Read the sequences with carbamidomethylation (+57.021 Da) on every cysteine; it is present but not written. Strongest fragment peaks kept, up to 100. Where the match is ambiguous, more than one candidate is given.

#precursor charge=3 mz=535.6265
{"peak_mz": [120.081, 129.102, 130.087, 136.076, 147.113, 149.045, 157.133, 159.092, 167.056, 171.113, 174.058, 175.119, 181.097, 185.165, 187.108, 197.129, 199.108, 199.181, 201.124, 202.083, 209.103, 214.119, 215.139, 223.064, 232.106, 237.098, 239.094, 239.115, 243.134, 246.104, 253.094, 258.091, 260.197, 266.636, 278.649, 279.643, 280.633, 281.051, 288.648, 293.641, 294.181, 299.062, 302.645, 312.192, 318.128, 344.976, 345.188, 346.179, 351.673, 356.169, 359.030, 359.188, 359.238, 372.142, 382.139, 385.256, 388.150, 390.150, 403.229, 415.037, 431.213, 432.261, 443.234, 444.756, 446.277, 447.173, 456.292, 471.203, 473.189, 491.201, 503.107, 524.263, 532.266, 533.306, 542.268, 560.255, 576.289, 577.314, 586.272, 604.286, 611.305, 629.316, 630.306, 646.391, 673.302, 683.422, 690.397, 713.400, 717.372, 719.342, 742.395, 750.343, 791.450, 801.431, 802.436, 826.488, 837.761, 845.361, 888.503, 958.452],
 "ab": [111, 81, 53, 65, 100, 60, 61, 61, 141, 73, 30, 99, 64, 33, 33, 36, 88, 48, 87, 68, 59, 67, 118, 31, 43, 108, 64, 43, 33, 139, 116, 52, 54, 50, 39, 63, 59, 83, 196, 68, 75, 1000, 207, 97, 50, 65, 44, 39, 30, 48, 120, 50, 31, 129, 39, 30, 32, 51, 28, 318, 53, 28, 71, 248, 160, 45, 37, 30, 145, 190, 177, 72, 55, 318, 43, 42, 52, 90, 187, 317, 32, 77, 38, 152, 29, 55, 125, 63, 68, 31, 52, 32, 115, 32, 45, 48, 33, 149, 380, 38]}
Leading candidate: HDHTLIPTIMWLK
Estimated probability: 99%
Mods: none; Molecular formula: C75H117N19O18S; Theoretical neutral mass: 1603.8545 Da; Precursor error: +2.0 ppm; Cleavages seen: 11 of 12; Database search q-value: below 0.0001; Protein match: Neuronal cell adhesion molecule (Nrcam, Q810U4); Position in protein: 565-577; Order not fixed by the main ion series: H1-D2
Interpreted peaks:
147.113 y1
260.197 y2
446.277 y3
577.314 y4
690.397 y5
791.450 y6
888.503 y7
444.756 y7++
253.094 b2
390.150 b3
491.201 b4
246.104 b4++
604.286 b5
302.645 b5++
717.372 b6
359.188 b6++
129.102 y1-H2O
130.087 y1-NH3
372.142 b3-H2O
473.189 b4-H2O
237.098 b4-H2O++
586.272 b5-H2O
293.641 b5-H2O++
576.289 a5
294.181 internal IPT-H2O
312.192 internal IPT
346.179 internal TIM
431.213 internal IMW
443.234 internal PTIM
629.316 internal PTIMW
742.395 internal PTIMWL
159.092 immonium W

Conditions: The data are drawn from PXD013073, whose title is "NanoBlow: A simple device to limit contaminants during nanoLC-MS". Species sampled: Mus musculus. Sample conditions: material: brain tryptic digest; dose: 100 ng peptide injected. Peptides were produced with trypsin as the protease. Which instrument and fragmentation? Q Exactive and HCD.